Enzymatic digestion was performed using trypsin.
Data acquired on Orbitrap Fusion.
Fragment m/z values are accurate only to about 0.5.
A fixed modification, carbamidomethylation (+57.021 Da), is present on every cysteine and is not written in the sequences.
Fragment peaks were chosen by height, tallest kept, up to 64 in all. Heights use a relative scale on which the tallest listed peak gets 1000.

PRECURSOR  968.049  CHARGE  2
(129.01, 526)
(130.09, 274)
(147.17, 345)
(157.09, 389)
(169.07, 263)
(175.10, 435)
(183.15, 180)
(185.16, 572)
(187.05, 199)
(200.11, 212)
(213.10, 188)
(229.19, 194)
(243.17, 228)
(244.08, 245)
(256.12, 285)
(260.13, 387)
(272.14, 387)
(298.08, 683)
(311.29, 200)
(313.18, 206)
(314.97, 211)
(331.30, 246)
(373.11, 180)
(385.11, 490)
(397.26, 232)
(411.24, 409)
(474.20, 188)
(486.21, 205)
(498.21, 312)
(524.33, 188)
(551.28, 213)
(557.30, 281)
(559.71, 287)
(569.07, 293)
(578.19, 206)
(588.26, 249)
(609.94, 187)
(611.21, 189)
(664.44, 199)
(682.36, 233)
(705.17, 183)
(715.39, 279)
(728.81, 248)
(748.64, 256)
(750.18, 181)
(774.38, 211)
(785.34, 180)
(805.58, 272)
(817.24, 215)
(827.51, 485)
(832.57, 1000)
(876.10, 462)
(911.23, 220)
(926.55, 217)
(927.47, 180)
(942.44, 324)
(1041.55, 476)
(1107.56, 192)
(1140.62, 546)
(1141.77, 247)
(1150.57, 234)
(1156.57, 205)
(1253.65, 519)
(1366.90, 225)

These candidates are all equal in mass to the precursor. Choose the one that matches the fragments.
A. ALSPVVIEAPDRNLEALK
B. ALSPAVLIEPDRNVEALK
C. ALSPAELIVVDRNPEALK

C: ALSPAELIVVDRNPEALK.

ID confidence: secure
Fragment annotation:
* 147.17 = y1
* 260.13 = y2
* 331.30 = y3
* 557.30 = y5
* 827.51 = y7
* 942.44 = y8
* 1041.55 = y9
* 1140.62 = y10
* 1253.65 = y11
* 1366.90 = y12
* 748.64 = y13++
* 832.57 = y15++
* 876.10 = y16++
* 185.16 = b2
* 272.14 = b3
* 682.36 = b7
* 129.01 = y1-H2O
* 243.17 = y2-NH3
* 313.18 = y3-H2O
* 551.28 = b6-H2O
* 664.44 = b7-H2O
* 157.09 = a2
* 244.08 = a3
* 1141.77 = y10 M+1